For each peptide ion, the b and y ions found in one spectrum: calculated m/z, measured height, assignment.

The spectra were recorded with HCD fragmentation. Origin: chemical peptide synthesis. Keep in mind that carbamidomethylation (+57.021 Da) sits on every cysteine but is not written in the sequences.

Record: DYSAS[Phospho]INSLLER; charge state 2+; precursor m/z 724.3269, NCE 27
175.119[140] y1
279.098[500] b2
304.162[180] y2
366.130[250] b3
417.246[300] y3
437.167[30] b4
530.330[110] y4
585.282[170] y10++
617.362[320] y5
731.405[999] y6
844.489[240] y7
1011.487[430] y8
1082.524[160] y9
1169.556[280] y10

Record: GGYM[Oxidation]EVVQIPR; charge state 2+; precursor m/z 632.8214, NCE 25
175.119[40] y1
272.172[999] y2
278.114[220] b3
385.256[350] y3
425.149[260] b4
494.268[410] y8++
513.314[529] y4
554.192[170] b5
575.800[260] y9++
604.311[20] y10++
612.383[939] y5
653.260[300] b6
711.451[450] y6
752.328[190] b7
840.494[559] y7
880.387[130] b8
987.529[140] y8
993.471[250] b9

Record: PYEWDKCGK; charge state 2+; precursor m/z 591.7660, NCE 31
147.113[170] y1
204.134[130] y2
261.123[619] b2
364.165[320] y3
390.166[440] b3
397.187[60] y6++
461.708[60] y7++
492.260[400] y4
543.240[440] y8++
576.245[40] b4
607.287[280] y5
691.272[140] b5
793.366[639] y6
819.367[50] b6
922.409[999] y7
1085.472[599] y8